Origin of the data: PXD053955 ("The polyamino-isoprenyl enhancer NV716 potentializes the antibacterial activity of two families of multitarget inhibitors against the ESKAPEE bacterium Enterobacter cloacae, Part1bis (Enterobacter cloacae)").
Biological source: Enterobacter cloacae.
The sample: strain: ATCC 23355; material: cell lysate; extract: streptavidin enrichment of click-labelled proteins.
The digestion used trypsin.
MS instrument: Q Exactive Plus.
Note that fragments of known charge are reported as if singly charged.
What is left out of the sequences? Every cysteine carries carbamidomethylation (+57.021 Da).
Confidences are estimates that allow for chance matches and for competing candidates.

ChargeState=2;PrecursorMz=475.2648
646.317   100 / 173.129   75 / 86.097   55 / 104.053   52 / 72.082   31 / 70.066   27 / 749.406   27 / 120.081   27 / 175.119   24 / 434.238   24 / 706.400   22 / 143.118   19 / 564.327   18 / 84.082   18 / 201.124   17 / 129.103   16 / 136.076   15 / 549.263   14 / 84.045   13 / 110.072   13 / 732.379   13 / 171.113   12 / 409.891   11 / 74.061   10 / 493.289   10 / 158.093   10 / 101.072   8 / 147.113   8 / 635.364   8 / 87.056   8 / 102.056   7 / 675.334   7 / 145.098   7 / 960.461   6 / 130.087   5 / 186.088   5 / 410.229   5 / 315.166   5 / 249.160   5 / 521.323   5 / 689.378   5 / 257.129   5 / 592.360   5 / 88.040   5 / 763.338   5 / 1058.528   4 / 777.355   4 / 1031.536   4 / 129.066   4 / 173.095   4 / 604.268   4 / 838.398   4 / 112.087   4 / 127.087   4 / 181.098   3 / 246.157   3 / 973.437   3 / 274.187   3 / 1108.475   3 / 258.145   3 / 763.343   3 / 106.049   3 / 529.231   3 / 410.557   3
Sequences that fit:
  SINAAFK[Carbamyl]R, probability 90%
Formula: C41H68N14O12; Calculated monoisotopic mass: 948.5141 Da; Error: +1.0 ppm; Explained intensity: 36%; Bonds covered: 5 of 7; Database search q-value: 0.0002; Measured neutral mass: 948.515 Da; Order not shown by the fragments: S1-I2, F6-K7
Peak annotations:
mz,ion
86.097,L/I immonium
87.056,N immonium
112.087,R-NH3 immonium
120.081,F immonium
158.093,y1-NH3
173.129,a2
175.119,y1
201.124,b2
257.129,internal-NAA
315.166,b3
493.289,y3
564.327,y4
635.364,y5
732.379,y6-NH3
749.406,y6